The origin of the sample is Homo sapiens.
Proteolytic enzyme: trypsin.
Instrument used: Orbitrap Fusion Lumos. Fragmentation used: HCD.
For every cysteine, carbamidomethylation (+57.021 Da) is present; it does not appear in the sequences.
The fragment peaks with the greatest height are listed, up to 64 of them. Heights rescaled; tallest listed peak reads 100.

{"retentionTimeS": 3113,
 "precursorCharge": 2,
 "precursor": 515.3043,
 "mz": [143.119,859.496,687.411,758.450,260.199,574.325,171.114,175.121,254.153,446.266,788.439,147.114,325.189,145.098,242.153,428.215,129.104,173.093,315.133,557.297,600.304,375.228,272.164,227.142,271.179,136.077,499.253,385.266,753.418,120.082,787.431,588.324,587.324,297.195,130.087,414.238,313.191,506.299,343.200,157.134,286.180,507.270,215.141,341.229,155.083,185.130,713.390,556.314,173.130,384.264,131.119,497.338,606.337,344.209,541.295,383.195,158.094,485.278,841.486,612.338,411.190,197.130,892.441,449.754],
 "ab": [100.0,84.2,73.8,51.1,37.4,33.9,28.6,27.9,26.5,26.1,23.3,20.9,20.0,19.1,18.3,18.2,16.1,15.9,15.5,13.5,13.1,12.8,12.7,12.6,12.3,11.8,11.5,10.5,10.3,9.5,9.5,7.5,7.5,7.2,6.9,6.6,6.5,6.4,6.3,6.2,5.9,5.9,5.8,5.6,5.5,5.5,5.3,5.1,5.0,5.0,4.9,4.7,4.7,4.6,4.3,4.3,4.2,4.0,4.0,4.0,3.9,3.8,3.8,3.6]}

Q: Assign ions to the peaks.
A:
ion	m/z
y(1)-H2O	129.10
y(1)-NH3	130.09
a(2)	143.12
int. TA-CO	145.10
y(1)	147.11
int. TA-H2O	155.08
int. AL-CO	157.13
b(2)	171.11
int. TA	173.09
int. AL	185.13
int. IT-H2O	197.13
int. IT	215.14
int. LQ	242.15
b(3)-H2O	254.15
y(2)	260.20
b(3)	272.16
int. ITA	286.18
int. ALQ	313.19
int. QAD	315.13
b(4)-H2O	325.19
b(4)	343.20
y(6)(2+)	344.21
y(3)	375.23
int. TALQ	414.24
int. LQAD	428.22
y(4)	446.27
prec-H2O(2+)	506.30
y(5)-H2O	556.31
y(5)-NH3	557.30
y(5)	574.33
y(6)	687.41
y(7)	758.45
y(8)-H2O	841.49
y(8)	859.50

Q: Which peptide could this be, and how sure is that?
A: GITALQADIK
How sure: very strong, 99%

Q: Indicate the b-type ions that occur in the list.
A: b2, b3 and b4.

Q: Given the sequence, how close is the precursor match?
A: Compared with the calculated m/z (515.3006), the error amounts to +7.2 ppm.